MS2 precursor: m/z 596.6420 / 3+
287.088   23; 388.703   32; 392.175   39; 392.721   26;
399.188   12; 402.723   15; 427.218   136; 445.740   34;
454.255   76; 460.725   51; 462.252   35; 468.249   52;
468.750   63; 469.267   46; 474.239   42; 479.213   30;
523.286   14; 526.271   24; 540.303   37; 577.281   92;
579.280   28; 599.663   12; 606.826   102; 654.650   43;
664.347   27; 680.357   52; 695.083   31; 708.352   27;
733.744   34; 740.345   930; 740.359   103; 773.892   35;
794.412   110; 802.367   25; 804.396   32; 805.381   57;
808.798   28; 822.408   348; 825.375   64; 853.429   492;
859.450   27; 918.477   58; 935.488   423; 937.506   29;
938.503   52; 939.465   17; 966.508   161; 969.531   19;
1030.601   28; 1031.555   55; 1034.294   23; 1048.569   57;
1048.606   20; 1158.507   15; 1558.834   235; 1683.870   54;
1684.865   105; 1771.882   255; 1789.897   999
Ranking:
  DNGK[+86.0368]HALIIYDDLSK (prob. 90%)
Chemical formula: C79H126N20O27; Theoretical neutral mass: 1786.9101 Da; Matched intensity: 54%; Bond coverage: 7 of 14; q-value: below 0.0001; Organism: Mus musculus; Order taken from the database: D1-N2, G3-A6, D12-K15
Ions assigned:
462.25  y4+
577.28  y5+
740.35  y6+
853.43  y7+
427.22  y7++
966.51  y8+
540.30  y9++
1558.83  y13+
822.41  b7+
935.49  b8+
468.25  b8++
1048.57  b9+
804.40  b7-H2O+
805.38  b7-NH3+
918.48  b8-NH3+
1031.56  b9-NH3+
794.41  a7+

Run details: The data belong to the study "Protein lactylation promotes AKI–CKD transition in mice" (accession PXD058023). Taxon: Mus musculus. Conditions of this sample: material: kidney. Proteins were proteolysed with trypsin. Instrument = timsTOF Pro. Charge deconvolution was applied to those fragments whose charge was readable.